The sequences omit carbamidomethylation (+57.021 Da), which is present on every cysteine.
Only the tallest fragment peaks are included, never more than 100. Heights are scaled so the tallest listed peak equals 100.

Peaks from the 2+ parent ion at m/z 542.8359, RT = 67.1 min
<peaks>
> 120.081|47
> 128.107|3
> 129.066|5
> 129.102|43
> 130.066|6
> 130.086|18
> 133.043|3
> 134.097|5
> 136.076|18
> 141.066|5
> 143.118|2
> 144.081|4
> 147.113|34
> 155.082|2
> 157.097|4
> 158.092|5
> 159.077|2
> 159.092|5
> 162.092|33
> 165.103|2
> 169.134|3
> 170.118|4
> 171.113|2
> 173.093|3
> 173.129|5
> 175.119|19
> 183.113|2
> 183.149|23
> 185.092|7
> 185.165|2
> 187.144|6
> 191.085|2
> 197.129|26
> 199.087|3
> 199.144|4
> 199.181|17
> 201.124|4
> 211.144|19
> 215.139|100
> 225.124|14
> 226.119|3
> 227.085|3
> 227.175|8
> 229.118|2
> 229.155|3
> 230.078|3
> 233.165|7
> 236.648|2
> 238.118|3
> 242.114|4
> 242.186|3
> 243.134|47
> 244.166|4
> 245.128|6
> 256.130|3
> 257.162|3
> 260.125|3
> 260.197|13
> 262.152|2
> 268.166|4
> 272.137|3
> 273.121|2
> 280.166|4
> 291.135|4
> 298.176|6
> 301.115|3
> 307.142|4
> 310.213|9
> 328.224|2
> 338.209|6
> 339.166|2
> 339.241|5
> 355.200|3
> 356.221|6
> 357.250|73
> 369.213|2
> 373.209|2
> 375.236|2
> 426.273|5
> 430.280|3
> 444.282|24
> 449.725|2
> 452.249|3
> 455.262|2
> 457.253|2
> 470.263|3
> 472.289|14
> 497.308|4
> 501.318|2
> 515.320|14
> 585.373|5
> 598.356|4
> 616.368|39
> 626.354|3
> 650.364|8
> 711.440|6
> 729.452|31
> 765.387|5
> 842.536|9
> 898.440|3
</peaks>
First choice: ELILTASPLK
Certainty: 0.99
PTMs: none
Formula: C50H89N11O15
Calculated monoisotopic mass: 1083.6540 Da
Precursor error: +3.0 ppm
Intensity explained: 64%
Bond coverage: 8 of 9
Protein: Multidrug-efflux transporter (TDE_2710, Q73J66)
Protein positions: 15-24
Observed mass: 1083.657 Da
Residues whose order the peaks leave open: E1-L2
Annotated peaks: y1-18 129.10, y1-17 130.09, int(AS-18) 141.07, y1 147.11, int(TA-18) 155.08, int(SP-28) 157.10, int(AS) 159.08, int(TA) 173.09, int(PL-28) 183.15, int(SP) 185.09, int(LI-28) 199.18, int(PL) 211.14, a2 215.14, b2-18 225.12, int(LI) 227.18, int(ASP-18) 238.12, int(TAS-18) 242.11, y2-18 242.19, b2 243.13, int(ASP) 256.13, int(TAS) 260.13, y2 260.20, int(SPL-18) 280.17, int(SPL) 298.18, a3 328.22, b3-18 338.21, y3-18 339.24, b3 356.22, y3 357.25, int(ASPL) 369.21, int(LTAS) 373.21, y4-18 426.27, y4 444.28, y5-18 497.31, y5 515.32, y6-18 598.36, y6 616.37, y7-18 711.44, y7 729.45, y8 842.54

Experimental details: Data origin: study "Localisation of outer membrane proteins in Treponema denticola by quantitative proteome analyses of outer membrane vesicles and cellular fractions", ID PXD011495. This sample is of Treponema denticola ATCC 35405 origin. Conditions of this sample: strain: ATCC 35405. The protease used was trypsin. Peptides were fragmented with HCD and the spectra were recorded on Q Exactive.